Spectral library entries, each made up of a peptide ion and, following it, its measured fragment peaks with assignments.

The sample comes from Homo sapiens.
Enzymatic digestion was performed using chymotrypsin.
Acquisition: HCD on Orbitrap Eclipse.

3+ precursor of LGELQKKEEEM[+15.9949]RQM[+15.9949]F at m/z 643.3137
120.0802 15 [imm. F]
129.1018 41
143.1174 17 [a_2]
171.1124 52 [b_2]
181.5732 11
187.0710 24
239.1495 15
240.1339 13
242.1499 21
257.1961 13
272.1599 13 [a_3]
300.1553 76 [b_3]
522.2631 11
559.2764 18
567.2821 12
578.6124 12
584.2873 40 [b_10-NH3 2+]
598.2858 16
600.6484 20
600.9742 14
605.6185 27 [y_14 3+]
605.9556 34 [y_14 3+ M+1]
615.9749 15
616.3132 23
621.9803 78 [precursor-CH4SO 3+]
637.3137 13 [precursor-H2O 3+]
645.3138 13
662.3210 27 [y_10-CH4SO 2+]
680.3179 19 [y_5-CH4SO]
685.8348 14
694.3258 22 [y_10 2+]
717.3473 17
717.8417 30
726.3494 19
744.3310 13 [y_5]
745.3434 17
749.3461 13 [y_11-H2O 2+]
749.8431 22 [y_11-NH3 2+]
751.3798 15
751.8716 11
758.8570 12
782.8943 49 [y_12-CH4SO 2+]
809.3725 22
814.8942 20 [y_12 2+]
815.3980 33 [y_12 2+ M+1]
834.9091 16
835.4193 19
838.4120 14
843.9252 45
847.4152 25 [y_13-CH4SO 2+]
858.9230 12
866.9235 13
867.4158 25
873.3690 12 [y_6]
875.9254 100 [y_14-CH4SO 2+]
879.4183 20 [y_13 2+]
899.4132 23 [y_14-NH3 2+]
907.9244 68 [y_14 2+]
938.4056 20 [y_7-CH4SO]
1003.4380 23
1067.4476 31 [y_8-CH4SO]
1131.4886 21
1195.5388 29
1259.5529 16 [y_9]
Confidence: 0.99

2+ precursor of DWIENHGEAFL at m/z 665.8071
120.0805 100 [imm. F]
129.1019 30
132.1015 17 [y_1]
133.0427 11
136.0754 16
150.0580 9
155.0811 8
159.0913 13 [imm. W]
166.0859 8
167.0815 9
181.5621 18
182.0809 10
183.1129 8
185.0917 8
185.1643 12
187.0864 8
188.0705 12
191.1174 11
199.1078 8
200.1388 10
201.0867 27
201.1230 19
205.0965 8
213.1594 18
215.1386 10
219.1129 7
226.1186 11
227.1023 17
229.1181 18
229.1546 16
235.1078 25
247.1108 13
274.1187 44 [a_2]
279.1704 21 [y_2]
284.1026 10 [b_2-H2O]
292.1323 11
298.1392 12
302.1136 37 [b_2]
312.2278 13
325.1874 13
336.1905 9
357.1749 9 [IEN internal]
413.1808 9
482.2021 7 [b_8-H2O 2+]
553.2844 12
638.2589 11
663.8556 8
671.3702 14
698.8721 8
702.3492 13
751.3369 11
787.3735 7 [y_7]
884.4839 8
898.4034 16 [y_8-H2O]
914.4991 17
916.4160 15 [y_8]
981.4088 27 [b_8]
1029.5046 20 [y_9]
1052.4443 51 [b_9]
1054.5088 9
1055.5178 11
1085.5524 17
1106.3416 8
1199.5225 14 [b_10]
Confidence: 0.99

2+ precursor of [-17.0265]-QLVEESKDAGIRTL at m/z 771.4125
120.0803 15
129.1016 75
156.0760 16
181.5553 18
181.5745 17
185.1641 11
186.0859 11
197.1273 17 [a_2]
201.1241 17 [VE-CO internal]
226.1180 17
229.1176 48 [VE internal]
229.1533 15
254.1494 11
259.0916 28 [EE internal]
263.1389 13
271.1382 16
296.1957 30 [a_3]
299.1693 14
313.1873 12
324.1914 67 [b_3]
325.1904 30
328.1144 13
342.2132 23
370.2081 27
382.2097 12
384.2238 14
389.2494 17 [y_3]
453.2375 28 [b_4]
455.2933 11
480.7784 17 [y_9 2+]
483.2924 16
515.2458 18
536.2972 11 [y_10-H2O 2+]
545.2953 12 [y_10 2+]
545.8079 11
558.3302 21
559.3466 64 [y_5]
601.3175 18 [y_11-NH3 2+]
609.8281 16 [y_11 2+]
610.3204 26
614.3190 12
630.3942 79 [y_6]
641.3206 16
655.3483 14 [b_12 2+]
659.3605 11 [y_12 2+]
659.8527 19
706.3635 15
714.8704 20
715.3724 27
745.4158 92 [y_7]
762.4041 20 [precursor-H2O 2+]
762.9043 26 [precursor-NH3 2+]
802.3743 14
873.5156 52 [y_8]
912.4357 31 [b_8]
960.5463 100 [y_9]
1044.5708 12
1070.5109 11
1071.5781 15 [y_10-H2O]
1089.5906 55 [y_10]
1201.6326 16
1218.6364 37 [y_11]
1219.6428 38 [y_11 M+1]
1317.7065 11 [y_12]
Confidence: 0.99

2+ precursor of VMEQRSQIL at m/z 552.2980
120.0807 5
129.1021 20
132.1017 9 [y_1]
136.0756 7
155.1179 42
156.0768 4
159.0918 7
166.0862 3
173.1280 3
181.5652 11
185.1647 3
188.0707 24
189.0871 3
200.1029 4
201.1243 3
203.1213 67 [a_2]
205.0972 19
216.0986 3 [SQ internal]
231.1164 18 [b_2]
245.1861 7 [y_2]
246.1254 4
274.1200 3
292.1292 22
374.6923 6
380.6778 3
416.2112 3
421.2049 6 [b_7-H2O 2+]
430.2076 3 [b_7 2+]
472.7510 4
500.2607 5 [QRSQ internal]
518.2720 3
541.3087 8
601.3081 10
611.2886 6
613.3484 4
614.2930 4
616.3779 7 [y_5]
629.3016 12
640.3751 10
644.3224 6 [b_5]
713.3734 3
714.3870 7
727.4012 7 [y_6-NH3]
728.3928 3
730.3248 3
731.3473 6 [b_6]
742.3798 8
744.4354 29 [y_6]
760.3464 14
791.4011 5
800.4277 3
812.4568 4
831.4136 16 [a_7]
845.4264 3
855.4658 9 [y_7-H2O]
856.4523 10 [y_7-NH3]
859.4093 63 [b_7]
873.4747 100 [y_7]
899.4890 5
904.4754 6
944.4988 9 [a_8]
972.4878 10 [b_8]
987.4969 3 [y_8-NH3]
1004.5164 38 [y_8]
Confidence: 0.99

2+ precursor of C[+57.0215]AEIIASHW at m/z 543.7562
120.0808 27
129.1022 29
132.1019 12
133.0431 26 [a_1]
136.0756 31
141.0658 18
143.1179 8
155.0809 7
166.0862 50
177.1022 14
181.5547 7
183.1493 18
187.0536 19
188.0706 10
197.1030 8 [SH-CO internal]
197.1282 11
201.1227 7
204.0801 100 [a_2]
205.0976 7 [y_1]
215.0484 9
215.1391 11
223.1078 36
225.0980 18 [SH internal]
226.1187 12
229.1546 25
232.0749 67 [b_2]
296.1357 15 [ASH internal]
311.2082 16
320.1637 7
323.1464 18
329.1495 22
339.2050 7
342.1563 56 [y_2]
343.1069 7 [b_3-H2O]
344.0917 7
361.1176 95 [b_3]
381.2248 8
409.2210 11 [IASH internal]
415.2333 7
421.7368 7
429.1877 35 [y_3]
436.2292 13
446.2047 13 [a_4]
474.2018 15 [b_4]
482.2157 9 [y_4-H2O]
500.2241 38 [y_4]
613.3078 55 [y_5]
622.2933 18
633.3307 14
639.3193 11
651.3398 9
690.3558 7
691.3704 8
700.3835 30
726.3906 37 [y_6]
729.3749 7
730.3666 10
750.3505 40
837.4202 17 [y_7-H2O]
842.4590 19
855.4319 42 [y_7]
863.4339 15
920.4623 7
926.4665 16 [y_8]
Confidence: 0.99